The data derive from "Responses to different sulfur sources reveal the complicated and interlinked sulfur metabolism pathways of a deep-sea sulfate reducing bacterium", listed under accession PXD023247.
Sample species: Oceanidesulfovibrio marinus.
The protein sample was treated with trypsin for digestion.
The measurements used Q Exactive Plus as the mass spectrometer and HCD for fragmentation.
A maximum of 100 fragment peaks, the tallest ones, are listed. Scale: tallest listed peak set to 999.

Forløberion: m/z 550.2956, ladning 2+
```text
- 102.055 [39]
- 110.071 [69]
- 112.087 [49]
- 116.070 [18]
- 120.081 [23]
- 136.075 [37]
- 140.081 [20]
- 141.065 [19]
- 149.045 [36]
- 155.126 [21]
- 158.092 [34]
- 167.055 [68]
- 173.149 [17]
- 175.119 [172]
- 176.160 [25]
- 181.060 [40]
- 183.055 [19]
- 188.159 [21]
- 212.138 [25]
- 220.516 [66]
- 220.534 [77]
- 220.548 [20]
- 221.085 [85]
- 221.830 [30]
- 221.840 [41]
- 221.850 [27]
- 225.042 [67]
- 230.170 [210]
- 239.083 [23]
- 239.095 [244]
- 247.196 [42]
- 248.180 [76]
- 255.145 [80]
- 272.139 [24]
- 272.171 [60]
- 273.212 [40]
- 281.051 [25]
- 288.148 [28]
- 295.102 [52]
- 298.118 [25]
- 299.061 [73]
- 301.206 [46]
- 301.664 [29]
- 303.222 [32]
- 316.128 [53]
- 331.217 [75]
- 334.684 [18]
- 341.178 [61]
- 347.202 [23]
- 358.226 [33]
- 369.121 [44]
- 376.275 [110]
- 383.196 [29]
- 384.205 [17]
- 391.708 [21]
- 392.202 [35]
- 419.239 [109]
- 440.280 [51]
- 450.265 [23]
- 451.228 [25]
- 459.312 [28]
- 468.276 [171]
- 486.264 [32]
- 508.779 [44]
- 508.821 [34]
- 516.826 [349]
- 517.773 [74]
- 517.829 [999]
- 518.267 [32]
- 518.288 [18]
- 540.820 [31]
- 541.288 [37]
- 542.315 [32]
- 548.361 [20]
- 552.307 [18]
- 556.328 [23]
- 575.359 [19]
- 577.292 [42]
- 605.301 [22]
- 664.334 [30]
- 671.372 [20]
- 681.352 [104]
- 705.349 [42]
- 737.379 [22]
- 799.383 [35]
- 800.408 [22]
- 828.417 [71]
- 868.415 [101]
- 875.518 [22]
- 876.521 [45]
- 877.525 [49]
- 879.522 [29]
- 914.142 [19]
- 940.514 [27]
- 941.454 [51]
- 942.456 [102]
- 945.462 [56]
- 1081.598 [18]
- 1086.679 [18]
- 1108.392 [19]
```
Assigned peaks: 102.055: imm E | 110.071: imm H | 112.087: imm R-NH3 | 120.081: imm F | 158.092: y1-NH3 | 175.119: y1 | 230.170: whole tag | 255.145: y2-NH3 | 272.171: y2 | 273.212: a1 | 301.206: b1 | 341.178: b5^2 | 358.226: b2 | 419.239: y3 | 541.288: p-H2O^2 | 552.307: b4 | 605.301: y5 | 681.352: b5 | 799.383: y7 | 828.417: b6
Possible peptides:
* [TMT6plex]-AGHGEFPR (0.99)
Calculated mass: 1098.5773 Da | Intensity explained: 22% | Cleavages seen: 7 of 7 | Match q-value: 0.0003 | Observed mass: 1098.577 Da